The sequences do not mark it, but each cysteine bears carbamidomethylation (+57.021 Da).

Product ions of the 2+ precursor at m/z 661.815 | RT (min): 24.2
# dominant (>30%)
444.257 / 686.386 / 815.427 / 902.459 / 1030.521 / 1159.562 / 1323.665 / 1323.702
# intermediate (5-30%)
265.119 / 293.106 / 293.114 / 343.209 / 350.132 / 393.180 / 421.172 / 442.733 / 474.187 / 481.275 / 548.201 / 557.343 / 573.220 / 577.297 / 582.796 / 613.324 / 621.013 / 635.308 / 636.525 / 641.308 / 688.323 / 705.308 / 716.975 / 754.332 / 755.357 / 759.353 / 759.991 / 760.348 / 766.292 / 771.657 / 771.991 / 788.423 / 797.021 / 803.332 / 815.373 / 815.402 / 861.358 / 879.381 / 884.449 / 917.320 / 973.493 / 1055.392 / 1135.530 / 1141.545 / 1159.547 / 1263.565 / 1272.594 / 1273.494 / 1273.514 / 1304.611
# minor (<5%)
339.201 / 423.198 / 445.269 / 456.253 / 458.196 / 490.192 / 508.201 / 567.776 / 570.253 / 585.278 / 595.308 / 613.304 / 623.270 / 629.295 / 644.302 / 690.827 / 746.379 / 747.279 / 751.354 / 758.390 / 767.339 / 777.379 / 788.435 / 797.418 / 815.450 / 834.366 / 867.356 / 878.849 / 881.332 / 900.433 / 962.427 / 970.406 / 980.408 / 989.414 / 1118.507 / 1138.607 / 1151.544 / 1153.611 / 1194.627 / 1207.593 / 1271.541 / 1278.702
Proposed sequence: YEGASEEITPAR (99%)
Mods: none; Elemental formula: C56H87N15O22; Backbone bonds with an ion: 9 of 11; Organism: Chryseobacterium nematophagum; Measured neutral mass: 1321.615 Da
Explained peaks:
m/z 265.12: a2
m/z 293.11: b2
m/z 343.21: y3
m/z 350.13: b3
m/z 393.18: a4
m/z 421.17: b4
m/z 442.73: y8-H2O^2
m/z 444.26: y4
m/z 490.19: b5-H2O
m/z 508.20: b5
m/z 557.34: y5
m/z 686.39: y6
m/z 766.29: b7
m/z 797.42: y7-H2O
m/z 815.43: y7
m/z 861.36: b8-H2O
m/z 879.38: b8
m/z 884.45: y8-H2O
m/z 902.46: y8
m/z 962.43: b9-H2O
m/z 973.49: y9
m/z 980.41: b9
m/z 1030.52: y10
m/z 1141.55: y11-H2O
m/z 1159.56: y11

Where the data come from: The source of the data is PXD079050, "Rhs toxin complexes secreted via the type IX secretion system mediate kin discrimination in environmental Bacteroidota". Sample origin: Chryseobacterium nematophagum. The study asks how Rhs toxin complexes (RtnA, RtnB, RtnC) of Chryseobacterium nematophagum are secreted and whether secretion depends on the type IX secretion system. Culture supernatant proteins (secretomes) from wild type and a T9SS mutant were compared by label-free proteomics, three replicates each. Sample conditions: material: culture supernatant (secreted proteins); time: overnight culture; extract: TCA precipitation. The proteins were cleaved with trypsin. Instrument for these spectra: timsTOF HT.